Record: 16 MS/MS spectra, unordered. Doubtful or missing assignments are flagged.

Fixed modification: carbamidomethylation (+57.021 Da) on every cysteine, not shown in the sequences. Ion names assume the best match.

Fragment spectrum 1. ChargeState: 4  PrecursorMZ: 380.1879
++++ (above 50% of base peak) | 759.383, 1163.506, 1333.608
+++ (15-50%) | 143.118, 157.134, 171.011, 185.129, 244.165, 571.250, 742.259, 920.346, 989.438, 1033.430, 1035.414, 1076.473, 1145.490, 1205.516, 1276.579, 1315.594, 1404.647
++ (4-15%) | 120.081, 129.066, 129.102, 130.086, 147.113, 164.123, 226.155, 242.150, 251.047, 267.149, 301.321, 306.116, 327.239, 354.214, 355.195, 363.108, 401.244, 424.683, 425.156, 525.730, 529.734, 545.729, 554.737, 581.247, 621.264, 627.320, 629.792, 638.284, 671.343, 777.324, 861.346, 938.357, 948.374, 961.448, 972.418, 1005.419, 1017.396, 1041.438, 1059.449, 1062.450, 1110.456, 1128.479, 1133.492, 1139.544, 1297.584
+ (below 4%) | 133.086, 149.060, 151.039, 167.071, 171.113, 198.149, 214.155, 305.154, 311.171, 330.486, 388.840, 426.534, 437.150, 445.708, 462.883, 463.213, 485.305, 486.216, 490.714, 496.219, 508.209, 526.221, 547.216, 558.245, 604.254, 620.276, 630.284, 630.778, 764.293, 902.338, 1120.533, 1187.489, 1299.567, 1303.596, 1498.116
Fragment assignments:
147.113 y1 +K
244.165 y2 +P
485.305 y4 +LQ
638.284 y5 +D[+37.9469]
989.438 y8 +GFF
1076.473 y9 +S
1163.506 y10 +S
1276.579 y11 +I
1333.608 y12 +G
1404.647 y13 +A
185.129 b2 +LA
242.150 b3 +G
1033.430 b10
129.102 y1-H2O
130.086 y1-NH3
226.155 y2-H2O
354.214 y3-H2O
355.195 y3-NH3
620.276 y5-H2O
972.418 y8-NH3
486.216 y8-H2O 2+
1059.449 y9-NH3
529.734 y9-H2O 2+
1145.490 y10-H2O
629.792 y11-H2O 2+
630.284 y11-NH3 2+
1315.594 y12-H2O
157.134 a2
214.155 a3
129.066 internal AG
143.118 internal GI-CO
171.113 internal GI
120.081 Imm-F
Shortlist:
#1 LAGISSGFFDLQPK and a calcium ion in place of two protons (+37.947 Da), position not fixed by the fragments, probable, 90%

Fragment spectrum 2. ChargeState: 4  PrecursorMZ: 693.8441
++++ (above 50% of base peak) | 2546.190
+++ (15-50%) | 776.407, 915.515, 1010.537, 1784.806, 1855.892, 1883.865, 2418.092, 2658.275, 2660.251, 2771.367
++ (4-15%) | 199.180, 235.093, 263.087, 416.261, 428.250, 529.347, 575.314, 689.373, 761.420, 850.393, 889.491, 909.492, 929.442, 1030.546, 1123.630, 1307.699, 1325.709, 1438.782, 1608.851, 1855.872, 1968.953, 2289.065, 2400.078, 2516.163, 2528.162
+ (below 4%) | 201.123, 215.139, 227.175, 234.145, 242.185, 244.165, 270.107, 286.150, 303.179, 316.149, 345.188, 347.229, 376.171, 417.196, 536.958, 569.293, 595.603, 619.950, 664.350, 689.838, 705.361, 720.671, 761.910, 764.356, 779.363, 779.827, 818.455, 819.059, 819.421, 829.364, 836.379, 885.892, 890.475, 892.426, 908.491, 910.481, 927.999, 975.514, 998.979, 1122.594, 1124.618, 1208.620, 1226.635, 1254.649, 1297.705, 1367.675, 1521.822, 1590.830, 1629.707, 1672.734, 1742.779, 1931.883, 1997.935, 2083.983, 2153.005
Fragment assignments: no assignments
Shortlist: no reliable match

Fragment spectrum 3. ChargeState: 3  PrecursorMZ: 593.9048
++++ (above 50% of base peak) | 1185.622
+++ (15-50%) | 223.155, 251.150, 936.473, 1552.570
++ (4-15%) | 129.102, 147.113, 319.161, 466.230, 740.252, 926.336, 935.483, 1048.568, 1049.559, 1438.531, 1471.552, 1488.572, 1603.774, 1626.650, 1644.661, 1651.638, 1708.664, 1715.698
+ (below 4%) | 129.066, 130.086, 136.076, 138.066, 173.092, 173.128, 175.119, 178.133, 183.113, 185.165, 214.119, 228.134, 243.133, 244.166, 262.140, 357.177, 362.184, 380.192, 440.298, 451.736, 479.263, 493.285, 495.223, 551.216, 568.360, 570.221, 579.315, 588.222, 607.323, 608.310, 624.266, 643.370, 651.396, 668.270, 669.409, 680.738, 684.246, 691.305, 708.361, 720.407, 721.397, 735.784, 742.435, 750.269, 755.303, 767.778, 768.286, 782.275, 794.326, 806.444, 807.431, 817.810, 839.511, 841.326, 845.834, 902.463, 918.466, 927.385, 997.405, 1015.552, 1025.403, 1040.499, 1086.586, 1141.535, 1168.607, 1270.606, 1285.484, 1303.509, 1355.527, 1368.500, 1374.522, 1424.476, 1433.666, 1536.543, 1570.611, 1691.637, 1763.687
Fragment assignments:
147.113 y1 +K
495.223 y4 +SM[+15.9949]N
624.266 y5 +E
755.303 y6 +M
684.246 y11 2+
1438.531 y12 +A
1552.570 y13 +N
1651.638 y14 +V
551.216 y14 3+
1708.664 y15 +G
570.221 y15 3+
129.066 b2 +AG
228.134 b3 +V
740.252 b8
926.336 b9 +W
1025.403 b10 +V
1285.484 b12 +ME
129.102 y1-H2O
130.086 y1-NH3
691.305 y6-CH4SO
1374.522 y12-CH4SO
1488.572 y13-CH4SO
767.778 y13-H2O 2+
817.810 y14-NH3 2+
1644.661 y15-CH4SO
1691.637 y15-NH3
845.834 y15-H2O 2+
997.405 a10
768.286 y13-H2O 2+ iso1
Shortlist:
#1 AGVNASSDWVMESM[+15.9949]NK + a calcium ion in place of two protons (+37.947 Da) (site open), probable, 90%

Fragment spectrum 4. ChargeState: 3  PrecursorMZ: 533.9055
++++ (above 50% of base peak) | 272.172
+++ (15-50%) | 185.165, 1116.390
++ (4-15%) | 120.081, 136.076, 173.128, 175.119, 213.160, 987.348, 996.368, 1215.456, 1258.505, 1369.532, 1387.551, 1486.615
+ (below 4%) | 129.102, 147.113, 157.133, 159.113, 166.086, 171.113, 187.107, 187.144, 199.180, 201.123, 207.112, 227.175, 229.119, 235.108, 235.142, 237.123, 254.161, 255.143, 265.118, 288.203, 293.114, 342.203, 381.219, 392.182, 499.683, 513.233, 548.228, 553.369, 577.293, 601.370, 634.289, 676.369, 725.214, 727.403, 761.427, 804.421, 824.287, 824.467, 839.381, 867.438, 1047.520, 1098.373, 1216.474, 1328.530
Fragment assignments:
175.119 y1 +R
272.172 y2 +P
996.368 y8
548.228 y9 2+ +V
1258.505 y10 +Y
1387.551 y11 +E
1486.615 y12 +V
213.160 b2 +IV
342.203 b3 +E
1328.530 b11
254.161 y2-H2O
255.143 y2-NH3
265.118 y4-H2O 2+
1369.532 y11-H2O
185.165 a2
201.123 internal VE-CO
229.119 internal VE
293.114 internal EY
392.182 internal VEY
725.214 internal PE[+21.9819]NSCD
136.076 Imm-Y
Shortlist:
#1 IVEYVPENSCDPR plus a sodium ion in place of a proton (+21.982 Da), site not determined, probable, 90%

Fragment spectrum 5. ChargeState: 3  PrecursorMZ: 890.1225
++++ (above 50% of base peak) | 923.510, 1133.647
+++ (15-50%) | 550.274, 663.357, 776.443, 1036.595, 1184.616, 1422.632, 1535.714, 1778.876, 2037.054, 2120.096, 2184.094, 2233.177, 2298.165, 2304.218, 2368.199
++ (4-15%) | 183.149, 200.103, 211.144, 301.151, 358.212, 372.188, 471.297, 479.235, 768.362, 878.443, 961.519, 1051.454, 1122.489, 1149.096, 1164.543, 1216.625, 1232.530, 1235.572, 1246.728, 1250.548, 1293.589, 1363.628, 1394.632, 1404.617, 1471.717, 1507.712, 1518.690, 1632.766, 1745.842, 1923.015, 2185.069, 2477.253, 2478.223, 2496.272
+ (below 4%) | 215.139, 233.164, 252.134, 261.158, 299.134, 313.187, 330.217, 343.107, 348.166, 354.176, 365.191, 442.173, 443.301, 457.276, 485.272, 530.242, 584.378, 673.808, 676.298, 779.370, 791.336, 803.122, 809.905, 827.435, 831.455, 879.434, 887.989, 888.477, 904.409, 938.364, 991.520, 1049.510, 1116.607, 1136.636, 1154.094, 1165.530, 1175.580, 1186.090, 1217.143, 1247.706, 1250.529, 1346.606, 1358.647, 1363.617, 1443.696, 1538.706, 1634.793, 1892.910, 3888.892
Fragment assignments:
365.191 y2 +W[+3.9949]R
479.235 y3 +N
550.274 y4 +A
663.357 y5 +L
776.443 y6 +I
923.510 y7 +F
1036.595 y8 +L
1133.647 y9 +P
1246.728 y10 +L
887.989 y14 2+
961.519 y15 2+ +F
2037.054 y16 +D
2184.094 y17 +M[+15.9949]
1149.096 y18 2+ +L
2368.199 y19 +A
1184.616 y19 2+
2496.272 y20 +Q
301.151 b3 +TAQ
372.188 b4 +A
485.272 b5 +L
1164.543 b10
1293.589 b11 +E
1422.632 b12 +E
1535.714 b13 +L
768.362 b13 2+
1632.766 b14 +P
1745.842 b15 +L
1892.910 b16 +F
348.166 y2-NH3
2120.096 y17-CH4SO
2233.177 y18-CH4SO
2304.218 y19-CH4SO
354.176 b4-H2O
1404.617 b12-H2O
1471.717 b13-CH4SO
1518.690 b13-NH3
457.276 a5
1394.632 a12
1507.712 a13
183.149 internal LP-CO
200.103 internal AQ
211.144 internal LP
233.164 internal LF-CO
261.158 internal LF
313.187 internal QAL
358.212 internal PLF
471.297 internal LPLF
584.378 internal PLFIL
Shortlist:
#1 TAQALM[+15.9949]DFNREELPLFILANW[+3.9949]R, probable, 90%
Elemental formula: C120H186N32O35S
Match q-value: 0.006

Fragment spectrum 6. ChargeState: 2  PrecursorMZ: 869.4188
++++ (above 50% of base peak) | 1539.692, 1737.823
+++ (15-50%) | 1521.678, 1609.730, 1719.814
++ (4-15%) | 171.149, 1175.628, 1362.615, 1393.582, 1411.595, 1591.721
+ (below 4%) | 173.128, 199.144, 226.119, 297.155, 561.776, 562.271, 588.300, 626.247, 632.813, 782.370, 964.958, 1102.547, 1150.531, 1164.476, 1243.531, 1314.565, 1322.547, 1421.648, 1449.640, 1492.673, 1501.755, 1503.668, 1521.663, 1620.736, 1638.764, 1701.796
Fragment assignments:
626.247 y6
1243.531 y11
1314.565 y12 +A
1539.692 y14 +PQ
1638.764 y15 +V
199.144 b2 +VV
1362.615 b12
1449.640 b13 +S
1591.721 b15 +AA
1521.678 y14-H2O
1620.736 y15-H2O
1503.668 b14-NH3
171.149 a2
1421.648 a13
1737.823 precursor
297.155 internal PQA
Shortlist:
#1 VVPQAGQVWFPDSAAK plus a calcium ion in place of two protons (+37.947 Da), site not determined, probable, 90%

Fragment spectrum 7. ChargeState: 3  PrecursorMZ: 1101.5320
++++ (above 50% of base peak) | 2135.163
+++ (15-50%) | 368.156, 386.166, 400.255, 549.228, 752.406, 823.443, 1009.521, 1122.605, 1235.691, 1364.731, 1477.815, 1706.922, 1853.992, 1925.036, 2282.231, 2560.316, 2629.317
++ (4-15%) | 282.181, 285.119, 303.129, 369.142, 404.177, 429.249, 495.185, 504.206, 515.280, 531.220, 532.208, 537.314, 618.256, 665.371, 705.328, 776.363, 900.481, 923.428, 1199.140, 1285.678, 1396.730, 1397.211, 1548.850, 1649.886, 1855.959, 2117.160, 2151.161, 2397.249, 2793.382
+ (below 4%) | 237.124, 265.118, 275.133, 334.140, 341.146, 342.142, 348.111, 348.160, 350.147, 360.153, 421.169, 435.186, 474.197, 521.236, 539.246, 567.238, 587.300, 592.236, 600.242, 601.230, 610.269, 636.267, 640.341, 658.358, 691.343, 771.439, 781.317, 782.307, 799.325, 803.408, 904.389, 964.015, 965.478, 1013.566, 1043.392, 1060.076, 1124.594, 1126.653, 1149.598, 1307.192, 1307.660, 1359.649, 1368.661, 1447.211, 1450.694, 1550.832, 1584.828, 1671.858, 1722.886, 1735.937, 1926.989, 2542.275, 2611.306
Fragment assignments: no assignments
Shortlist: unidentified

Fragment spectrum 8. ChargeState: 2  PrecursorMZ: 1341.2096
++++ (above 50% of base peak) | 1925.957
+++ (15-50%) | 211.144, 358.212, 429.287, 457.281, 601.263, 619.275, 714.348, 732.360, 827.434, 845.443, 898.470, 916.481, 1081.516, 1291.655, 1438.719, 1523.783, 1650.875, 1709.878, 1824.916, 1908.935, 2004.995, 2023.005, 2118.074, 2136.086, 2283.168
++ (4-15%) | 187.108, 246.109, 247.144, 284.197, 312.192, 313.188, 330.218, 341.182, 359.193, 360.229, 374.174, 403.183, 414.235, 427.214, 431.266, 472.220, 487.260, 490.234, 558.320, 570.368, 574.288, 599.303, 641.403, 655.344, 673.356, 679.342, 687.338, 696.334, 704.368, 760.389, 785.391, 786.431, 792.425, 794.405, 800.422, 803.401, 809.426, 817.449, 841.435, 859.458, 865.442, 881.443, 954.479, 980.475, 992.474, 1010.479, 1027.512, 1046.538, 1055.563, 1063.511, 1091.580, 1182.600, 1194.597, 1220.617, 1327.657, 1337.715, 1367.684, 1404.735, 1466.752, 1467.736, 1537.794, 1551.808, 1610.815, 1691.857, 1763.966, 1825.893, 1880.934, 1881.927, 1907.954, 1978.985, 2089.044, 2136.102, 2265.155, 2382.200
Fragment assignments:
187.108 y2 +AP
246.109 b3 +SGT
359.193 b4 +I
490.234 b5 +M
619.275 b6 +E
732.360 b7 +L
845.443 b8 +L
916.481 b9 +A
1327.657 b13
1523.783 b15 +PV
1610.815 b16 +S
1709.878 b17 +V
1824.916 b18 +D
1925.957 b19 +T
2023.005 b20 +P
2136.086 b21 +L
2283.168 b22 +F
341.182 b4-H2O
472.220 b5-H2O
601.263 b6-H2O
714.348 b7-H2O
827.434 b8-H2O
898.470 b9-H2O
1027.512 b10-H2O
1691.857 b17-H2O
1907.954 b19-H2O
1908.935 b19-NH3
954.479 b19-H2O 2+
2004.995 b20-H2O
2118.074 b21-H2O
2265.155 b22-H2O
1182.600 b23-H2O 2+
704.368 a7
817.449 a8
211.144 internal PL
247.144 internal FV
284.197 internal VIA
312.192 internal TPL
358.212 internal PLF
360.229 internal LFV
374.174 internal IME
403.183 internal SVDT
431.266 internal FVIA
457.281 internal PLFV
487.260 internal IMEL
570.368 internal PLFVI
599.303 internal PVSVDT
641.403 internal PLFVIA
Shortlist:
#1 SGTIMELLAED[-18.0106]GKPVSVDTPLFVIAP, uncertain, 50%
#2 SGTIMELLAE[-18.0106]DGKPVSVDTPLFVIAP, outside chance, 35%
Positional isomers that this scan does not fully resolve.

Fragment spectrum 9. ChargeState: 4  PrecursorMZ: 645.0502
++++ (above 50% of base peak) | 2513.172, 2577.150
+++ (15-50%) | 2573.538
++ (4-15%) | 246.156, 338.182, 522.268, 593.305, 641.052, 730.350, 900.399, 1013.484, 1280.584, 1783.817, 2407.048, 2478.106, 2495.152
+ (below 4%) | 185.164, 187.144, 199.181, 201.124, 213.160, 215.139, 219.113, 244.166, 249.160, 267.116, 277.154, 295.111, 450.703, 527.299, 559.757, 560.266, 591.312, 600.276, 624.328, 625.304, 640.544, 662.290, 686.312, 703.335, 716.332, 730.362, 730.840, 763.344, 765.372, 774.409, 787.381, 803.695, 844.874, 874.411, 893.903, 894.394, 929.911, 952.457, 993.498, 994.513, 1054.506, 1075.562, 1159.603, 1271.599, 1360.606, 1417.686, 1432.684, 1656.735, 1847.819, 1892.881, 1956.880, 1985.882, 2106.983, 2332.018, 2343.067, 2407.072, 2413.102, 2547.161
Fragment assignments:
246.156 y2 +AR
522.268 y4 +FE
593.305 y5 +A
730.362 y6 +H
787.381 y7 +G
874.411 y8 +S
559.757 y10 2+ +PM[+15.9949]
900.399 y16 2+
2106.983 y19 +PLP
2407.072 y22 +NGE
2478.106 y23 +A
1360.606 b13
1847.819 b18
2332.018 b22
1054.506 y10-CH4SO
600.276 y11-H2O 2+
2343.067 y22-CH4SO
1783.817 b18-CH4SO
640.544 precursor-H2O 4+
Shortlist:
#1 VANGEPLPLSQSEVPM[+15.9949]SGHAFEAR with a potassium ion in place of a proton (+37.956 Da); the site is not settled, probable, 90%

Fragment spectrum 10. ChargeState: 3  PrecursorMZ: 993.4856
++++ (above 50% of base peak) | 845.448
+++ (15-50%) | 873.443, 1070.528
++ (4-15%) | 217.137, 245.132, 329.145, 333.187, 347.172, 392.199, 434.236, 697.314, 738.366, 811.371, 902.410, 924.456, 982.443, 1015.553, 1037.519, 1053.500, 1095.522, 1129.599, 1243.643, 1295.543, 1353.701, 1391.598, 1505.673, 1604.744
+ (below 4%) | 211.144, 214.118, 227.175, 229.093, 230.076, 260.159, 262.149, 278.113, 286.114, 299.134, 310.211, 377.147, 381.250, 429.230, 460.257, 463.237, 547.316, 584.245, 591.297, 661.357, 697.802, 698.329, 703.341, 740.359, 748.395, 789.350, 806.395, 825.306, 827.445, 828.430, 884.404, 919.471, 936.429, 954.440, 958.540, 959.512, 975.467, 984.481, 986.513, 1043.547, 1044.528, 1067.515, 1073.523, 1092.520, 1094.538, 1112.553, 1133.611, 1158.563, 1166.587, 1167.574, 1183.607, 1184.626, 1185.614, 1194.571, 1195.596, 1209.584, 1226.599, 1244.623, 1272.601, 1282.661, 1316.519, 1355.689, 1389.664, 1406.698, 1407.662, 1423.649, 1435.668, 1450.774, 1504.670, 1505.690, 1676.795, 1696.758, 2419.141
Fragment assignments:
260.159 y2 +IQ
1070.528 y9
1183.607 y10 +L
1282.661 y11 +V
1353.701 y12 +A
227.175 b2 +LL
429.230 b4 +SD
902.410 b9
1316.519 b13
1696.758 b17
1053.500 y9-NH3
1166.587 y10-NH3
1209.584 y23-NH3 2+
884.404 b9-H2O
1407.662 b27-H2O 2+
Shortlist:
#1 LLSDDGDSVGYGDPLVAVLPSFHDINIQ with a sodium ion in place of a proton (+21.982 Da); the site is not settled, uncertain, 40%
#2 something unlisted, uncertain, 60%

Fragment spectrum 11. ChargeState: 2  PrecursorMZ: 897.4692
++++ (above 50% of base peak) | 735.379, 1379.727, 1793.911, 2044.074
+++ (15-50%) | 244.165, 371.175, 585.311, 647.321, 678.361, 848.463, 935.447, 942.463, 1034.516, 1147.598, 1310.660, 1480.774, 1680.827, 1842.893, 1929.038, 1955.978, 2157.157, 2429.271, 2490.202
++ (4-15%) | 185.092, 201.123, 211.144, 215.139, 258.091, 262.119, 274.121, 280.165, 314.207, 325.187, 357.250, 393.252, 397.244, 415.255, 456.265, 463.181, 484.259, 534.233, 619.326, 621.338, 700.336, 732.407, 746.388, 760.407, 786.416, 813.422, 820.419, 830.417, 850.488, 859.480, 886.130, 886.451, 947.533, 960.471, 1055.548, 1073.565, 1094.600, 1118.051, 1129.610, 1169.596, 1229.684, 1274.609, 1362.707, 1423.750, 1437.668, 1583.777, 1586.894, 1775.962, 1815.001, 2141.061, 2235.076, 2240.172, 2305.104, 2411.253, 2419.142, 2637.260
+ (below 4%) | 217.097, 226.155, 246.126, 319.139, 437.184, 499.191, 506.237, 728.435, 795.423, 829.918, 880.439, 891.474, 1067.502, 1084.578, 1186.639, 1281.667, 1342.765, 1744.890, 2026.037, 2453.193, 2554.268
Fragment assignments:
244.165 y2 +PK
357.250 y3 +L
820.419 y8
935.447 y9 +D
1034.516 y10 +V
1147.598 y11 +L
1310.660 y12 +Y
1423.750 y13 +I
1583.777 y14 +C
1680.827 y15 +P
211.144 b2 +LP
371.175 b3 +C
484.259 b4 +I
647.321 b5 +Y
760.407 b6 +L
859.480 b7 +V
1274.609 b12
1437.668 b13 +Y
226.155 y2-H2O
456.265 a4
619.326 a5
732.407 a6
1793.911 precursor
437.184 internal CIY
746.388 internal PCIYLV
Shortlist:
#1 LPCIYLVDS[+27.9949]GGAYLPK, probable, 85%
#2 something unlisted, outside chance, 15%
Elemental formula: C83H128N18O24S
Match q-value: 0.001

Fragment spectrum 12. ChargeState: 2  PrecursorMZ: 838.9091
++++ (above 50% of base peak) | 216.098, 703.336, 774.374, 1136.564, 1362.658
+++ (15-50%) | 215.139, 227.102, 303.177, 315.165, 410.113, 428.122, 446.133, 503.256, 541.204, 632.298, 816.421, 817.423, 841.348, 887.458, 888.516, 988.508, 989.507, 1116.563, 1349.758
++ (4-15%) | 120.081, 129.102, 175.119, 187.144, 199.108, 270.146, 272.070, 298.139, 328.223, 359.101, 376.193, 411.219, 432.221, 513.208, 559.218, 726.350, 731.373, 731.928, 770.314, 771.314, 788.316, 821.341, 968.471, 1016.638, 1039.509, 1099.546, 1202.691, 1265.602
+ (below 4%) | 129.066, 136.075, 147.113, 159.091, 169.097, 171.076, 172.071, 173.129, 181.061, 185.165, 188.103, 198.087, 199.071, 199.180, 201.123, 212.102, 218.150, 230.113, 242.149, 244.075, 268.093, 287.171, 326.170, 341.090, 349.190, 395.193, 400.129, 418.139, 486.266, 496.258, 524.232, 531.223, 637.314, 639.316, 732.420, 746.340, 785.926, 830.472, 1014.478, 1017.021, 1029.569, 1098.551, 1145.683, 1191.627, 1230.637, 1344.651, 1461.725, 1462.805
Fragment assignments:
147.113 y1 +K
218.150 y2 +A
349.190 y3 +M
496.258 y4 +F
639.316 y5 +E[+14.0157]
726.350 y6 +S
968.471 y8 +EL
1039.509 y9 +A
1136.564 y10 +P
1265.602 y11 +E
1362.658 y12 +P
1461.725 y13 +V
731.373 y13 2+
216.098 b2 +TN
315.165 b3 +V
129.102 y1-H2O
201.123 y2-NH3
1344.651 y12-H2O
198.087 b2-H2O
199.071 b2-NH3
298.139 b3-NH3
395.193 b4-NH3
524.232 b5-NH3
188.103 a2
287.171 a3
326.170 internal VPE
637.314 internal PEPAEL
120.081 Imm-F
Shortlist:
#1 TNVPEPAELSE[+14.0157]FMAK, probable, 90%
Elemental formula: C74H117N17O25S
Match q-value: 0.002

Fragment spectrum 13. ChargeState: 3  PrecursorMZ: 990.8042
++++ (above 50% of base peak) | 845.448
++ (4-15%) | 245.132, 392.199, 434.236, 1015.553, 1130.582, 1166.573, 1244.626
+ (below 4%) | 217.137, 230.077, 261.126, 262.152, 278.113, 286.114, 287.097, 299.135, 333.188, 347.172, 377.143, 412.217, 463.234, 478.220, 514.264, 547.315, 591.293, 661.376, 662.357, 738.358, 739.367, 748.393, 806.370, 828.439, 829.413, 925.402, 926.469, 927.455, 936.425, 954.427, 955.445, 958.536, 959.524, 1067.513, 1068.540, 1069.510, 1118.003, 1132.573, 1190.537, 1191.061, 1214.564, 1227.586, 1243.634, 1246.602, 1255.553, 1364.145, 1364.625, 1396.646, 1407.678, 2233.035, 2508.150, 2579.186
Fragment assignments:
262.152 y2 +SR
333.188 y3 +A
434.236 y4 +T
547.315 y5 +L
661.376 y6 +N
748.393 y7 +S
845.448 y8 +P
958.536 y9 +L
1015.553 y10 +G
1243.634 y12 +NN
2233.035 y20
2508.150 y22 +QF
2579.186 y23 +A
245.132 b2 +LM
392.199 b3 +F
463.234 b4 +A
591.293 b5 +Q
738.358 b6 +F
954.427 b8 +SE
1067.513 b9 +L
1166.573 b10 +V
936.425 b8-H2O
217.137 a2
278.113 internal YN
286.114 internal NNG
299.135 internal PSN
347.172 internal FAQ
412.217 internal LPSN
Shortlist:
#1 LMFAQFSELVNDFYNNGLPSNLTASR and a sodium ion in place of a proton (+21.982 Da), position not fixed by the fragments, probable, 90%

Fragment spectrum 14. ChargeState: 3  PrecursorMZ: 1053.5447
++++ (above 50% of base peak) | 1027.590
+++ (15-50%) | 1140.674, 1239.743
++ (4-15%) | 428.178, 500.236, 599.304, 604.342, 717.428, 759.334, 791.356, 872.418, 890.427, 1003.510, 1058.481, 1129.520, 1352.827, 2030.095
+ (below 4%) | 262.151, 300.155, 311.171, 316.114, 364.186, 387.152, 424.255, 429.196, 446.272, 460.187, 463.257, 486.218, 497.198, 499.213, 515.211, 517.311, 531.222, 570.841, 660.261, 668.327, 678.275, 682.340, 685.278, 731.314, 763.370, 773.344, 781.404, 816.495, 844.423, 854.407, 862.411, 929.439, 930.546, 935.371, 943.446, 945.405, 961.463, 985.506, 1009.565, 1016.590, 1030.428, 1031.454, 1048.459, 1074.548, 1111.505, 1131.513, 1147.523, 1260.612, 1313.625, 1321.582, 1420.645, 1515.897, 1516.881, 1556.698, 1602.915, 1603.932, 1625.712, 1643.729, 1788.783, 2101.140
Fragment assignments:
262.151 y2 +SR
446.272 y4 +AI
517.311 y5 +A
604.342 y6 +S
717.428 y7 +L
816.495 y8 +V
930.546 y9 +N
1027.590 y10 +P
1140.674 y11 +I
570.841 y11 2+
1239.743 y12 +V
1352.827 y13 +L
1515.897 y14 +Y
1602.915 y15 +S
2030.095 y19
2101.140 y20 +A
300.155 b3 +LAD
429.196 b4 +E
500.236 b5 +A
599.304 b6 +V
759.334 b7 +C
872.418 b8 +I
929.439 b9 +G
1058.481 b10 +E
1129.520 b11 +A
1556.698 b15
1643.729 b16 +S
854.407 b8-H2O
1111.505 b11-H2O
1625.712 b16-H2O
1788.783 b17-H2O
844.423 a8
311.171 internal PNV
316.114 internal ADE
364.186 internal SYL
387.152 internal ADEA
424.255 internal VIPN
428.178 internal PSN[+0.9840]Q
460.187 internal EAVC
463.257 internal SYLV
515.211 internal PSN[+0.9840]QS
678.275 internal PSN[+0.9840]QSY
Shortlist:
#1 LADEAVCIGEAPSN[+0.9840]QSYLVIPNVLSAAISR, uncertain, 55%
#2 LADEAVCIGEAPSNQ[+0.9840]SYLVIPNVLSAAISR, outside chance, 30%
#3 something unlisted, outside chance, 15%
Positional isomers that this scan does not fully resolve.

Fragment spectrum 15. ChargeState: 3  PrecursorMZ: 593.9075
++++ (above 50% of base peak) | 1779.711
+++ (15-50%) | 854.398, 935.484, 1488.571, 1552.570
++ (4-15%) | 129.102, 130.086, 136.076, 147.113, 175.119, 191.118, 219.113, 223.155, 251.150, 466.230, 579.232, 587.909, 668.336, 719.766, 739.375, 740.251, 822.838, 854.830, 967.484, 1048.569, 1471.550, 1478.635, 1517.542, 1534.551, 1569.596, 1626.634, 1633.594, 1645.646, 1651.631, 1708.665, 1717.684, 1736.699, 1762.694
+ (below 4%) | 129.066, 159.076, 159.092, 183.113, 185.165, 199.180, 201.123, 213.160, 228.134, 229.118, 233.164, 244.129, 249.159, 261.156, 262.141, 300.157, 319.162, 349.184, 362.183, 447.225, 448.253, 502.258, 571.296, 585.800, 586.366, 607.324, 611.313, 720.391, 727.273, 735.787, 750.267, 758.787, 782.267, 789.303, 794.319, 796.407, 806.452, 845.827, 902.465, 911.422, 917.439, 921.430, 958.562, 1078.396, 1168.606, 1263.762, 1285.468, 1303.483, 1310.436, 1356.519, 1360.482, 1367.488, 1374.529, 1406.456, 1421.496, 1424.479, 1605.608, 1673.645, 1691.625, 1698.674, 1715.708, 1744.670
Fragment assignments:
147.113 y1 +K
261.156 y2 +N
1367.488 y11
719.766 y12 2+ +A
1552.570 y13 +N
1651.631 y14 +V
1708.665 y15 +G
854.830 y15 2+
129.066 b2 +AG
228.134 b3 +V
740.251 b8
1633.594 b15
129.102 y1-H2O
130.086 y1-NH3
244.129 y2-NH3
1374.529 y12-CH4SO
1421.496 y12-NH3
1488.571 y13-CH4SO
1534.551 y13-H2O
1691.625 y15-NH3
822.838 y15-CH4SO 2+
845.827 y15-H2O 2+
1569.596 b15-CH4SO
587.909 precursor-H2O 3+
159.092 Imm-W
Shortlist:
#1 AGVNASSDWVM[+15.9949]ESMNK, carrying a potassium ion in place of a proton (+37.956 Da) at an undetermined site, favoured, 65%
#2 AGVNASSDWVMESM[+15.9949]NK + a potassium ion in place of a proton (+37.956 Da) (site open), outside chance, 25%
#3 something unlisted, outside chance, 10%
Positional isomers that this scan does not fully resolve.

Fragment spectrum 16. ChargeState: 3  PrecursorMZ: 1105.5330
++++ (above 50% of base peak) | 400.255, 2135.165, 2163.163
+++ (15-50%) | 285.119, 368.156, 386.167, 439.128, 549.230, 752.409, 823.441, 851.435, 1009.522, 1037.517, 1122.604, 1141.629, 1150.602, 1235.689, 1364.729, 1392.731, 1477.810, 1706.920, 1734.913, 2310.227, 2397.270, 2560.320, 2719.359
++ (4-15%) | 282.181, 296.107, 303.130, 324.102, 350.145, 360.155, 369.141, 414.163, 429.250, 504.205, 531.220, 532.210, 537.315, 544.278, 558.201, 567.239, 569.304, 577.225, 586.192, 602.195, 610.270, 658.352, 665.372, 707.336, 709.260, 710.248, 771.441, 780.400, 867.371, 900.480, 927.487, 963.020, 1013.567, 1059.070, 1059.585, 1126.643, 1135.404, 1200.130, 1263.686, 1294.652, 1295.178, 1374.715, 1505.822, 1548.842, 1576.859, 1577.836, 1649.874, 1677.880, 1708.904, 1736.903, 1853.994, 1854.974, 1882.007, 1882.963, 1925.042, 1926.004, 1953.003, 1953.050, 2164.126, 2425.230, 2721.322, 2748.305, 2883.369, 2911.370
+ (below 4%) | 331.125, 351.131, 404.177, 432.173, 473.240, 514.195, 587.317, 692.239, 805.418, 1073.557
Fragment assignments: no assignments
Shortlist: no reliable match

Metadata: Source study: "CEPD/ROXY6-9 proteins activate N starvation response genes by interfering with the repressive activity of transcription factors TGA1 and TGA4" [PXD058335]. The sample was obtained from Arabidopsis thaliana. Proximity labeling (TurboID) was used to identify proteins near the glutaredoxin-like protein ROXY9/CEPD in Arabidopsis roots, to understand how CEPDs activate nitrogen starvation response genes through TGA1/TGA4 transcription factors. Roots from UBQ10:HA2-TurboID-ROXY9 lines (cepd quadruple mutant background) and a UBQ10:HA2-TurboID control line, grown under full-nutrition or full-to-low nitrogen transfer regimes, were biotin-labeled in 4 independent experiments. The proteins had been digested by trypsin. The instrument in this experiment was Q Exactive HF. Processing: isotope clusters collapsed and converted to charge 1; other peaks left as measured.